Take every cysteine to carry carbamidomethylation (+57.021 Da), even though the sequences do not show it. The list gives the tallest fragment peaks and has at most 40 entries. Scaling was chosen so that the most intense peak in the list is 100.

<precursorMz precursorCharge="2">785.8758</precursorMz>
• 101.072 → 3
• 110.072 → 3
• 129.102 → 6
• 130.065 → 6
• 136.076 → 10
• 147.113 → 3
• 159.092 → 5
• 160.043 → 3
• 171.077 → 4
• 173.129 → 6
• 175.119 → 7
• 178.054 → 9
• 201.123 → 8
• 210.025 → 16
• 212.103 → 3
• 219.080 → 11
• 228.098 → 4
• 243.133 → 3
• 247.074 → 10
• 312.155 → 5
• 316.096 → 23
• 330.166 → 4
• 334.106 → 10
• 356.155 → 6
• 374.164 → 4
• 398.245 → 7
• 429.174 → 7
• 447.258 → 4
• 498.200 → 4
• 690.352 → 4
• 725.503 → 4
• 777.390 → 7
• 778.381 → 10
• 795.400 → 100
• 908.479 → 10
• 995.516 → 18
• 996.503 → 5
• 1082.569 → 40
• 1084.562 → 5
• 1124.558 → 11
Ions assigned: 136.076: immonium Y; 173.129: internal SL-28; 175.119: y1; 201.123: internal SL; 219.080: a2; 243.133: internal LE; 247.074: b2; 312.155: internal SLE-18; 316.096: b3-18; 330.166: internal SLE; 334.106: b3; 429.174: b4-18; 777.390: y7-18; 778.381: y7-17; 795.400: y7; 908.479: y8; 995.516: y9; 1124.558: y10
Sequence: DMSLESIPTSTAYR
Match confidence: very strong, 99%
Mods: none
Precursor mass error: +1.6 ppm
Explained intensity: 64%
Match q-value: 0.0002
Neutral mass: 1569.737 Da
Residues the ladder does not order: D1-M2, P8-Y13

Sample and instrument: The proteins were cleaved with trypsin. The experiment used Orbitrap Fusion as its mass spectrometer. Where isotope peaks gave a fragment's charge, it was converted to its singly charged m/z.